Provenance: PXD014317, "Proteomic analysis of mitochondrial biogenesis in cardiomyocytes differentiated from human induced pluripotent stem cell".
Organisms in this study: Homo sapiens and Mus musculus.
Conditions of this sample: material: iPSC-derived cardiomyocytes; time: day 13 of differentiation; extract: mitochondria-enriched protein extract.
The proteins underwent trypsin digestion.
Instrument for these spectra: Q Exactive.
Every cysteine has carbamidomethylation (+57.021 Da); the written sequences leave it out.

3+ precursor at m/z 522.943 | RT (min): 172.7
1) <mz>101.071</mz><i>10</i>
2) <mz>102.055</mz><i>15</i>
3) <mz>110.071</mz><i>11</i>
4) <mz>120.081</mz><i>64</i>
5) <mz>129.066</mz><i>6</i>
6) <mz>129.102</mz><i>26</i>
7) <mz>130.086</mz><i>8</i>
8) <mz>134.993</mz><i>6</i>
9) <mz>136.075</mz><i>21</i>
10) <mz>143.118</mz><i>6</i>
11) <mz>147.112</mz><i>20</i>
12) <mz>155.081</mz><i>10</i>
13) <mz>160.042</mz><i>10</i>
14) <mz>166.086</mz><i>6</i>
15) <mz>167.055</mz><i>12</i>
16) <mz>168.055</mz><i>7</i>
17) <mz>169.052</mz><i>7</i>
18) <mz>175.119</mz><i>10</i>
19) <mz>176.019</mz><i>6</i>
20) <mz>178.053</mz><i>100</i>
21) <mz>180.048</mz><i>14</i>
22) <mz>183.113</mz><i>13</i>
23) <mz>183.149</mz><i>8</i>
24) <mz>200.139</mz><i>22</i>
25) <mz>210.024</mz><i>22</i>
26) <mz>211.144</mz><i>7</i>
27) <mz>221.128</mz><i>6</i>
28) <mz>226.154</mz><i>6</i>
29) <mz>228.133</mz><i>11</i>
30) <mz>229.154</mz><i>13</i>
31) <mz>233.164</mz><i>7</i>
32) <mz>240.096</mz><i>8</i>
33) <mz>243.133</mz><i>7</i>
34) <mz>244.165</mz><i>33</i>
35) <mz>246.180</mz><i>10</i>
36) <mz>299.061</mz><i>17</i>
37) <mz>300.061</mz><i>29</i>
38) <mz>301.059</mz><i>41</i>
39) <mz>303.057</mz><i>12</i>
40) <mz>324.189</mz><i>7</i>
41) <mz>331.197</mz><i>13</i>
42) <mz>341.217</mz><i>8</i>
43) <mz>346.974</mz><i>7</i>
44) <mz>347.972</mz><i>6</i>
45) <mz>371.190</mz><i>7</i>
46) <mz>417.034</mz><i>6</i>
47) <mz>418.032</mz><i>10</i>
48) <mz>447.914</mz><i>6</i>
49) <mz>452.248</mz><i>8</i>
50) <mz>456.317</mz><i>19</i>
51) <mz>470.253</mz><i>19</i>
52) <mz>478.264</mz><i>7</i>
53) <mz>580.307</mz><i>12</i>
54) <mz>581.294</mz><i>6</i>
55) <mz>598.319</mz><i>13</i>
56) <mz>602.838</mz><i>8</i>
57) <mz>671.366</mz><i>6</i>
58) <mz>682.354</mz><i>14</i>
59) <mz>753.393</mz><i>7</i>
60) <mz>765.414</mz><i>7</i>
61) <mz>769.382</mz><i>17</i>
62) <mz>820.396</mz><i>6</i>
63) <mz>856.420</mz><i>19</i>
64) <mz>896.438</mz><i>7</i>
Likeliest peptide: QVIEQLSSGFFSPK
Assignment confidence: 99%
PTMs: none | Cleavages seen: 10 of 13 | Protein match: Glycogen phosphorylase, muscle form (PYGM, P11217) | Protein positions: 741-754 | Taxon: Homo sapiens | Precursor neutral mass: 1565.807 Da | Order not fixed by the main ion series: Q1-V2, E4-Q5, G9-F10
Peaks accounted for:
- 101.071: a1+
- 102.055: immonium E
- 120.081: immonium F
- 129.102: y1-H2O+
- 130.086: y1-NH3+
- 147.112: y1+
- 200.139: a2+
- 226.154: y2-H2O+
- 228.133: b2+
- 244.165: y2+
- 324.189: b3-NH3+
- 331.197: y3+
- 341.217: b3+
- 371.190: internal IEQ
- 452.248: b4-H2O+
- 478.264: y4+
- 580.307: b5-H2O+
- 581.294: b5-NH3+
- 598.319: b5+
- 682.354: y6+
- 769.382: y7+
- 856.420: y8+